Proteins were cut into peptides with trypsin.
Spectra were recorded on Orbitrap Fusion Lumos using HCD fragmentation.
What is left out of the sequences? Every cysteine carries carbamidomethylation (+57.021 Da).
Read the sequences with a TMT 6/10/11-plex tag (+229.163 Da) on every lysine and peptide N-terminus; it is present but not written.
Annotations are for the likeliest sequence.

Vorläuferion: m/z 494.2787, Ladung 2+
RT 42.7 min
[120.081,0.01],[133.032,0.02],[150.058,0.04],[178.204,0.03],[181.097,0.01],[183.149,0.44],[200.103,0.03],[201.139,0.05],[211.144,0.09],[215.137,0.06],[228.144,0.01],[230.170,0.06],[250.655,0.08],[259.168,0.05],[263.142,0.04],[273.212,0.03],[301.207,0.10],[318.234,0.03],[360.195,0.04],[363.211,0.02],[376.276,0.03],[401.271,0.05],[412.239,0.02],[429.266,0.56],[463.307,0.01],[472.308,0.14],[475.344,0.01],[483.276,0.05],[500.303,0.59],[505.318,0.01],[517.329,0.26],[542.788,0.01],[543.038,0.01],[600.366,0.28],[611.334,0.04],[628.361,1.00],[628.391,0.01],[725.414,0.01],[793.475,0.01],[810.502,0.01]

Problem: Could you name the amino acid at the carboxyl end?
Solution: M (methionine).

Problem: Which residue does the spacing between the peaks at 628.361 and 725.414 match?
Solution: That is a gap of 97.053, so it matches proline (P) (residue mass 97.053).

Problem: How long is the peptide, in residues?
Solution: Length: 7 residues.

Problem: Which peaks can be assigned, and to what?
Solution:
150.06,y1
263.14,y2
360.20,y3
301.21,b1
429.27,b2
500.30,b3
628.36,b4
725.41,b5
412.24,b2-NH3
483.28,b3-NH3
611.33,b4-NH3
273.21,a1
401.27,a2
472.31,a3
600.37,a4
183.15,internal PI-CO
200.10,internal QA
211.14,internal PI
230.17,intact tag

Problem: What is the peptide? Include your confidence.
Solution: AQAQPIM, probability 0.99

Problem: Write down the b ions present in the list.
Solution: b1, b2, b3, b4 and b5.